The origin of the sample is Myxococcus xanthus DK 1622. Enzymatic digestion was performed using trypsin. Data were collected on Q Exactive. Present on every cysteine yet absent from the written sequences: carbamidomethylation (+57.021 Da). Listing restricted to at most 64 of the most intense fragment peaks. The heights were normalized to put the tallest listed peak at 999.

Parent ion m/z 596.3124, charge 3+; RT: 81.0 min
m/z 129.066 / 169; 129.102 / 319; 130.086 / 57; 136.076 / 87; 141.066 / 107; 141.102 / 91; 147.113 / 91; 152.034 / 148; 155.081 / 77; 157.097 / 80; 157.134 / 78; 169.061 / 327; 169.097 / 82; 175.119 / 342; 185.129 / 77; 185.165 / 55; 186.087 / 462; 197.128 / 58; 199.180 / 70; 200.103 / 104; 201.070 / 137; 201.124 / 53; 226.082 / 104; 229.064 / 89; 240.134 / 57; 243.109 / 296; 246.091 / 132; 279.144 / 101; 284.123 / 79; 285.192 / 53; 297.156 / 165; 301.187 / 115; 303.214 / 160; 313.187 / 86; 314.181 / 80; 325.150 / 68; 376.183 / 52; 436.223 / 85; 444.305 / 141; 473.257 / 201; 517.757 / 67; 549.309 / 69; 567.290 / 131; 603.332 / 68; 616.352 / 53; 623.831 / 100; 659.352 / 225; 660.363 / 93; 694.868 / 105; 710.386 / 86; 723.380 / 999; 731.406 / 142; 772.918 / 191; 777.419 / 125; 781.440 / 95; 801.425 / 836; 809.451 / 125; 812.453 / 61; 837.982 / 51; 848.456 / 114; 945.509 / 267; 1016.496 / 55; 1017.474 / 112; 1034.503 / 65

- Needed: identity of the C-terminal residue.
  Residue: arginine (R).

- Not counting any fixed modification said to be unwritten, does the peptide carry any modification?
  Nope.

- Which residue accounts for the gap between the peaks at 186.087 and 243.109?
  gap=57.022; residue=glycine (G); residue mass=57.021

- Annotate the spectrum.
  175.119 y1, 444.305 y3, 616.352 y5, 1034.503 y9, 517.757 y9(2+), 567.290 y10(2+), 623.831 y11(2+), 659.352 y12(2+), 694.868 y13(2+), 723.380 y14(2+), 772.918 y15(2+), 801.425 y16(2+), 186.087 b2, 243.109 b3, 1016.496 y9-H2O, 1017.474 y9-NH3, 169.061 b2-NH3, 226.082 b3-NH3, 325.150 b4-NH3, 129.066 int(GA), 129.102 int(GV-CO), 157.097 int(GV), 157.134 int(AL-CO), 185.129 int(AL), 200.103 int(GAA), 313.187 int(GAAL)

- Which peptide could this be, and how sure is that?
  1) GQGVGAALVSAMEGDLRR [0.99]

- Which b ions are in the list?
  b2 and b3.

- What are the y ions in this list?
  y1, y3, y5, y9, y10, y11, y12, y13, y14, y15 and y16.